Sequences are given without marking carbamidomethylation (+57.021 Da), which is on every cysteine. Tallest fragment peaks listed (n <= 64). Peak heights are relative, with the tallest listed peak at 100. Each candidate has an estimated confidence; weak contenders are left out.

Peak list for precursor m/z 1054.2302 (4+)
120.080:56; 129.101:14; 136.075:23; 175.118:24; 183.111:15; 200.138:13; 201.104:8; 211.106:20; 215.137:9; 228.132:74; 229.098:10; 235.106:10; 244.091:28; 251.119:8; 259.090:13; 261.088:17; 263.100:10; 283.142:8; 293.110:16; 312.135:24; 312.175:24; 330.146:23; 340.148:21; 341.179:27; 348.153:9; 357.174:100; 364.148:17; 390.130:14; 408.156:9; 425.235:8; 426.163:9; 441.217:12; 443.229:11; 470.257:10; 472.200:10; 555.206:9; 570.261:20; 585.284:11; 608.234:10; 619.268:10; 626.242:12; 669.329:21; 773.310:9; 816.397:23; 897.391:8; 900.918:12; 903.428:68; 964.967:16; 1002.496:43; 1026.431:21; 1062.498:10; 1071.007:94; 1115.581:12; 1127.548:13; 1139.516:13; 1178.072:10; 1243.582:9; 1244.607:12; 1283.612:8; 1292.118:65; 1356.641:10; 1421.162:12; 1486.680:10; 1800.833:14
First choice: LNEIDFYEAFMEEPMTIPDKPNSEEEIVSFVEEHR (confident, 99%)
Modified residues: none
Chemical formula: C187H277N43O64S2
Monoisotopic mass: 4212.9184 Da
Error: -6.3 ppm
Bonds covered: 22 of 34
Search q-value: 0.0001
Protein match: Calsequestrin-1 (Casq1, O09165)
Organism: Mus musculus
Precursor neutral mass: 4212.892 Da
Residues the ladder does not order: L1-N2, F6-F10, M11-E12, P18-D19, P21-E26
Annotated peaks: b3 = 357.174, y18++ = 1071.007, b2 = 228.132, y7 = 903.428, y22++ = 1292.118, Imm-F = 120.080, y8 = 1002.496, int. NE = 244.091, int. PDK = 341.179, y2 = 312.175, y1 = 175.118, int. PMT-H2O = 312.135, Imm-Y = 136.075, y6 = 816.397, int. PMT = 330.146, y5 = 669.329, b3-NH3 = 340.148, y4 = 570.261, b2-NH3 = 211.106, int. ME = 261.088, int. YEA = 364.148, int. YE = 293.110, y16++ = 964.967, y15 = 1800.833, int. MEE = 390.130, a2 = 200.138, int. EE = 259.090, y19++ = 1127.548, y3 = 441.217, y15++ = 900.918, y9 = 1115.581, int. PMTI = 443.229, b5 = 585.284, int. PM = 229.098, int. DF = 263.100, y18-NH3++ = 1062.498, int. NEID = 472.200, b4 = 470.257, y23++ = 1356.641, y20++ = 1178.072, int. SF = 235.106, y25++ = 1486.680, int. EAF = 348.153, int. DFY = 426.163, int. DFYE = 555.206, int. TI = 215.137, int. FME = 408.156, y21++ = 1243.582, y22-NH3++ = 1283.612, int. PM-CO = 201.104

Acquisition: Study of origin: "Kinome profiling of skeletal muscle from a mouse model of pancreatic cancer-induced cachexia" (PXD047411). The sample was sourced from Mus musculus. Conditions of this sample: strain: C57BL/6J; material: quadriceps muscle; extract: multiplexed kinase inhibitor bead enrichment. Protein cleavage by trypsin. Instrument and fragmentation method: Q Exactive HF, HCD.